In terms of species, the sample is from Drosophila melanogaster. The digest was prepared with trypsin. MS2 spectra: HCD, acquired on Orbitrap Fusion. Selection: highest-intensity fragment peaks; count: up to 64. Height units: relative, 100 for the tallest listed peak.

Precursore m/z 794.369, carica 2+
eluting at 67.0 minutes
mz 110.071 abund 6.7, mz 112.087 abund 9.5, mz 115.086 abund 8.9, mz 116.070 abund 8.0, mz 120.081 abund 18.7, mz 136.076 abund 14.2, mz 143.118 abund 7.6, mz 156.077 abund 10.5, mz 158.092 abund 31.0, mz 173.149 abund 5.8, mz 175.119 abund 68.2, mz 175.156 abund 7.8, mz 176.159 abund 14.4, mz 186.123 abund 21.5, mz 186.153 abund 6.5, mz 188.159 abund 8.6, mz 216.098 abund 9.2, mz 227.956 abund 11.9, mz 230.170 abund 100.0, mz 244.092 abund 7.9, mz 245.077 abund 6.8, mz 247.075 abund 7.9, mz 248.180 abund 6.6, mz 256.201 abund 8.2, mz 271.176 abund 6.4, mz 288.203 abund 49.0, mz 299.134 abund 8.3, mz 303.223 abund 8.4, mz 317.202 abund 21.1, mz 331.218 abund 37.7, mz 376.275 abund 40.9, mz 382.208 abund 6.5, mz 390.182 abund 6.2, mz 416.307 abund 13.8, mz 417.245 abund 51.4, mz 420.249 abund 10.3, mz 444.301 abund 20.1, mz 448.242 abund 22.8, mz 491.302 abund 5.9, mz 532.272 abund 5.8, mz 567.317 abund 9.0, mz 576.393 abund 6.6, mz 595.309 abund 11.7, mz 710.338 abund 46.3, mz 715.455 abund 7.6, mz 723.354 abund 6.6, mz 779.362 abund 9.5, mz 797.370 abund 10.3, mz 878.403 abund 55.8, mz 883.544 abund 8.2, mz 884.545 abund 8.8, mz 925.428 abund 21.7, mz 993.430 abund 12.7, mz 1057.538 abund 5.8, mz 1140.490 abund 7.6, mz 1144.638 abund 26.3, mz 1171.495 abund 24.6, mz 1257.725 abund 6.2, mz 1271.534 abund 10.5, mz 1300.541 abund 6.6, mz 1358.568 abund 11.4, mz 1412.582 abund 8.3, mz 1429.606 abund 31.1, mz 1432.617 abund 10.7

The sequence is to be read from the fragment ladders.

Neutral mass 1586.723 Da (precursor m/z 794.369, 2+).

y ions in order from the C-terminus, measured from water plus a proton (19.018):
y1 175.119: +156.101 = R
y2 288.203: +113.084 = L/I
y3 417.245: +129.042 = E
y4 532.272: +115.027 = D
y(n) 878.403: +346.131 = a gap (residues unknown)
y(n) 993.430: +115.027 = D
y(n) 1140.490: +147.060 = F
y(n) 1271.534: +131.044 = M
From the final y ion to the whole peptide (MH+): 316.20 = S with the terminal +229.16

b fragments, read from the N-terminus, starting with one proton (1.007):
b1 317.202: +316.195 = S with the terminal +229.16
b2 448.242: +131.040 = M
b3 595.309: +147.067 = F
b4 710.338: +115.029 = D
b5 797.370: +87.032 = S
b6 925.428: +128.058 = Q
b8 1171.495: +246.067 = maybe D + M; order not shown
b9 1300.541: +129.046 = E
Last b ion to MH+ minus water: 269.18 = maybe L/I + R; order not shown

Joining the ladders at b 925.428 and y 532.272: 131.04 = M

The matching peptide is (+229.16)-SMFDSQMDELR; 1586.727 Da is its calculated mass. Caveat: nothing in these steps tells L from I.

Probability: 0.99
Peak labels:
y1: 175.119
y2: 288.203
y3: 417.245
y4: 532.272
y7: 878.403
y8: 993.430
y9: 1140.490
y10: 1271.534
b1: 317.202
b2: 448.242
b3: 595.309
b4: 710.338
b5: 797.370
b6: 925.428
b8: 1171.495
b9: 1300.541
y1-17: 158.092
y2-17: 271.176
b5-18: 779.362
a2: 420.249
a3: 567.317
internal SQ: 216.098
internal DE: 245.077
internal MD: 247.075
immonium R-17: 112.087
immonium F: 120.081
tag ion: 230.170